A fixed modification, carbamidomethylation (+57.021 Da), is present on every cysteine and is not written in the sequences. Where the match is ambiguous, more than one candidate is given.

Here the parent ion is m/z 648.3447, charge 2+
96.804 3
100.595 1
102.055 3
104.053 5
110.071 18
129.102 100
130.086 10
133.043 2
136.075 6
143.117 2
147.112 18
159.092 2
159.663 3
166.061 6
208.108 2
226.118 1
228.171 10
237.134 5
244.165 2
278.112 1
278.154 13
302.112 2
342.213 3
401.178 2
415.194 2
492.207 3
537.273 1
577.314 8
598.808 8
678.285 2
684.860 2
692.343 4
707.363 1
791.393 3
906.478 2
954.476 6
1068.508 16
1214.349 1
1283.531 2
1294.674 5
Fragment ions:
* 104.053 = imm M
* 129.102 = y1-H2O
* 130.086 = y1-NH3
* 136.075 = imm Y
* 147.112 = y1
* 159.092 = imm W
* 228.171 = b2
* 278.154 = y2
* 342.213 = b3
* 401.178 = internal VDW
* 415.194 = internal DWI
* 492.207 = internal NYVD
* 577.314 = y4
* 598.808 = y9++
* 692.343 = y5
* 954.476 = y7
* 1068.508 = y8
Potential peptides:
1. VKNYVDWIMK	99%
PTMs: none | Molecular formula: C61H94N14O15S | Theoretical neutral mass: 1294.6744 Da | Error: +0.4 ppm | Backbone bonds with an ion: 7 of 9 | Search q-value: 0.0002 | Protein match: Complement C1s subcomponent (C1S, P09871) | Taxon: Homo sapiens | Observed mass: 1294.675 Da | Order not fixed by the main ion series: Y4-V5, W7-I8

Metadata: Sample from Homo sapiens. Sample conditions: material: cerebrospinal fluid. Proteolytic enzyme: trypsin. The data come from Q Exactive. Where isotope peaks gave a fragment's charge, it was converted to its singly charged m/z.